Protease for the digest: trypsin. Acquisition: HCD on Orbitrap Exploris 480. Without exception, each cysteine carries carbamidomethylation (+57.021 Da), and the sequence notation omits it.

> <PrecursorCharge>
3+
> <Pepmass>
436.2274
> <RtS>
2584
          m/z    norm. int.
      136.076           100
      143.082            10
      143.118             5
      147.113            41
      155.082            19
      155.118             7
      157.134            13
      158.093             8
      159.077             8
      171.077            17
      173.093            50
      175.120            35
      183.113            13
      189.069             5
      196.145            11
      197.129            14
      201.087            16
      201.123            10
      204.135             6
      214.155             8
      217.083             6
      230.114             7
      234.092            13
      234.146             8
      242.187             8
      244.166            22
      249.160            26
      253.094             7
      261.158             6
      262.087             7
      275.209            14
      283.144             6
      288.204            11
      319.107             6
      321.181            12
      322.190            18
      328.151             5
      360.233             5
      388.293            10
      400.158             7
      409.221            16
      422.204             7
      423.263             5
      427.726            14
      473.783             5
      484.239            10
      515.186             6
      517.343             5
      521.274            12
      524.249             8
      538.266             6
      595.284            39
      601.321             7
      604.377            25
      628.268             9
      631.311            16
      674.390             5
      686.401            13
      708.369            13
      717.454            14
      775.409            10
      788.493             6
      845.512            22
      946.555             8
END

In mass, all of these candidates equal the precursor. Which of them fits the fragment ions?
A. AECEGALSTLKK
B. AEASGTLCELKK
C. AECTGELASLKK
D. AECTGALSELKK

The answer is D. Totals of matched b and y ions: 6 for A, 5 for B, 9 for C and 12 for D.

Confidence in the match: 99%
Ions assigned:
173.093	a2
147.113	y1
604.377	y5
845.512	y8
201.087	b2
717.454	y6
275.209	y2
388.293	y3
946.555	y9
230.114	internal-TGA
319.107	internal-CTG
788.493	y7
517.343	y4
423.263	y8++
473.783	y9++